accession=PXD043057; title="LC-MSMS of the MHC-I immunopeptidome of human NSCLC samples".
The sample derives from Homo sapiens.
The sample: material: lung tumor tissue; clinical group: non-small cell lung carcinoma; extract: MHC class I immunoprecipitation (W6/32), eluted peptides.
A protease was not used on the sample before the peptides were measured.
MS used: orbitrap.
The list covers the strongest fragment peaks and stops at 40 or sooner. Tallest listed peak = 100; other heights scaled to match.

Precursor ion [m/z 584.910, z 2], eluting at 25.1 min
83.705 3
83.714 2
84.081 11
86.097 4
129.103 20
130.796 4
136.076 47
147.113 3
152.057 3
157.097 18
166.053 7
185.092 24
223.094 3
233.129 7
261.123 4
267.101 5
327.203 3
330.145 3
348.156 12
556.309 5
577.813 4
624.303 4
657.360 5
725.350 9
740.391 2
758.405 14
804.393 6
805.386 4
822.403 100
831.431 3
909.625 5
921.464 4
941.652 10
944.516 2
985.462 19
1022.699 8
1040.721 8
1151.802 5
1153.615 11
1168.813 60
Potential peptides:
1) KVLQKKAILK (prob. 90%)
Protein match: Serine/threonine-protein kinase Sgk1 (SGK1, O00141)
Identified fragments:
m/z 84.081: K-NH3 immonium
m/z 86.097: L/I immonium
m/z 129.103: y1-H2O
m/z 147.113: y1
m/z 909.625: b8
m/z 941.652: y8
m/z 1040.721: y9
m/z 1168.813: precursor
Likely interfering peptide: SPYPTKTQTM[+15.9949], 2+, precursor 585.28. Ions: y1 166.053, b2 185.092, y2 267.101, b3 348.156, y5 624.303, y6 725.350, y7 822.403, y8 985.462